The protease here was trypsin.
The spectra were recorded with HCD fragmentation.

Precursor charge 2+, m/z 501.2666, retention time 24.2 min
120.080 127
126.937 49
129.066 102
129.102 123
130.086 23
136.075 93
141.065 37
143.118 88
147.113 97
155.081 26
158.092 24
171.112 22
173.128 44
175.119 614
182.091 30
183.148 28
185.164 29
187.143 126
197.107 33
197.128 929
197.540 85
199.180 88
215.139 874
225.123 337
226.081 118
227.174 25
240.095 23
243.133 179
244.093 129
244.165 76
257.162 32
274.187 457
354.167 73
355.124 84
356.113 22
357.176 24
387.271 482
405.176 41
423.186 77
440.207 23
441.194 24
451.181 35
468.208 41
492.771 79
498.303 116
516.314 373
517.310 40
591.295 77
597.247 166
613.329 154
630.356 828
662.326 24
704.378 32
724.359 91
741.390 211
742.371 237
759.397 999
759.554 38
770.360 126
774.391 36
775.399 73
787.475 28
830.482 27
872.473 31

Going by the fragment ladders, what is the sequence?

The precursor has m/z 501.2666 and charge 2+, which gives a neutral mass of 1000.519 Da.

Series: y; read from: C-terminus; start: water plus a proton (19.018):
y1 175.119: +156.101 = R
y2 274.187: +99.068 = V
y3 387.271: +113.084 = L/I
y4 516.314: +129.043 = E
y5 630.356: +114.042 = N
y6 759.397: +129.041 = E
Last y ion to MH+: 242.13 = tentatively E + L/I, or K + N, order unknown

Result: {242.13}ENELVR, incomplete where a mass is shown. L is written for L/I.

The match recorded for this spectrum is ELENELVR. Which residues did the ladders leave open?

The gap of 242.13 is EL, calculated 242.127.
The whole peptide comes to 1000.519 Da, against 1000.519 measured.

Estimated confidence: 0.99
Marked peaks: [(175.119, "y1+"), (274.187, "y2+"), (387.271, "y3+"), (516.314, "y4+"), (630.356, "y5+"), (759.397, "y6+"), (243.133, "b2+"), (158.092, "y1-NH3+"), (257.162, "y2-NH3+"), (498.303, "y4-H2O+"), (613.329, "y5-NH3+"), (741.390, "y6-H2O+"), (742.371, "y6-NH3+"), (225.123, "b2-H2O+"), (354.167, "b3-H2O+"), (468.208, "b4-H2O+"), (597.247, "b5-H2O+"), (215.139, "a2+"), (226.081, "internal EN-H2O"), (244.093, "internal EN"), (357.176, "internal LEN")]